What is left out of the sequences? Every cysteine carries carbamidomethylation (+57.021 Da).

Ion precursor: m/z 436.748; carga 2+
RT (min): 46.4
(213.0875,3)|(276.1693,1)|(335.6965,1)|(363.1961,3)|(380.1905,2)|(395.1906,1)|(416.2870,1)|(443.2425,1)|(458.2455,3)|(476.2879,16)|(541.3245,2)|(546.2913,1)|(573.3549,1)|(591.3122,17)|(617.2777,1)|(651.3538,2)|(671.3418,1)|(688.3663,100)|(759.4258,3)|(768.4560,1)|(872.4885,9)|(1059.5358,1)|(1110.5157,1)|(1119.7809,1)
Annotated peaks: y2 276.1693; y3 363.1961; y4 476.2879; y5 591.3122; y6 688.3663; y6-17 671.3418; p 872.4885; int PD 213.0875
Proposed sequence: IAPDLSTR
Estimated probability: 99%
Mods: none
Theoretical neutral mass: 871.4763 Da
Matched intensity: 85%
Backbone bonds with an ion: 5 of 7
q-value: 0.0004
Measured neutral mass: 871.481 Da
Residues the ladder does not order: I1-A2, T7-R8

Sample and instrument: Sample from Xenopus laevis. The study asks which chromatin-bound and nuclear proteins interact with Polo-like kinase 1 during unperturbed DNA replication in Xenopus egg extracts. Sperm nuclei replicated in extract for 15 or 60 minutes were cross-linked, their chromatin was sheared, and it was immunoprecipitated with anti-Plk1 or pre-immune control serum before shotgun proteomics. The sample: material: chromatin immunoprecipitate from sperm nuclei replicated in egg extract; extract: formaldehyde cross-linked chromatin immunoprecipitation, in-gel tryptic digest. Protease: trypsin. The instrument used was TripleTOF 4600.